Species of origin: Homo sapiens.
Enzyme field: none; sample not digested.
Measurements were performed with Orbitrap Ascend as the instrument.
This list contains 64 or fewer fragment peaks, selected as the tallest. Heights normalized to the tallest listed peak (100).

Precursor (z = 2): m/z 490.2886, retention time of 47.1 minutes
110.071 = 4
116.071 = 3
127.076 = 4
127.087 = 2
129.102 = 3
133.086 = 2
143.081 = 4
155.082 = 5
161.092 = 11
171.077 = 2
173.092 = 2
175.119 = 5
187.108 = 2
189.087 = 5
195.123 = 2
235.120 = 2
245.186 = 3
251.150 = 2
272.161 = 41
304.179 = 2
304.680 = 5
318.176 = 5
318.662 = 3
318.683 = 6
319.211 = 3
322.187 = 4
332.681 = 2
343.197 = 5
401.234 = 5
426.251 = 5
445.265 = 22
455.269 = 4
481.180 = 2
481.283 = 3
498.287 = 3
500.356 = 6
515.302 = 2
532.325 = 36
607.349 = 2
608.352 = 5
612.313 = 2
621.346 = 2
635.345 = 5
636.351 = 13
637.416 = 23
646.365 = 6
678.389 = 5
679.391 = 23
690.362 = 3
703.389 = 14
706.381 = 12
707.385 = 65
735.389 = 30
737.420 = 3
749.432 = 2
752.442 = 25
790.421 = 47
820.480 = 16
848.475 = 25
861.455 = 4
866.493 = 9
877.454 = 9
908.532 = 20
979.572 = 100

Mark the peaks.
245.19	y2
500.36	y4
637.42	y5
319.21	y5++
752.44	y6
908.53	y8
318.66	b6++
735.39	b7
848.48	b8
820.48	a8
481.28	p-H2O++
979.57	p
110.07	immonium H

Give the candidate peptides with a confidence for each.
AGVDHRVIL, probability 99%
Probably mixed in: RMLPHAPGV (2+), giving y3 272.16, y4 343.20, b3 401.23, b4 498.29, b5 635.35, b6 706.38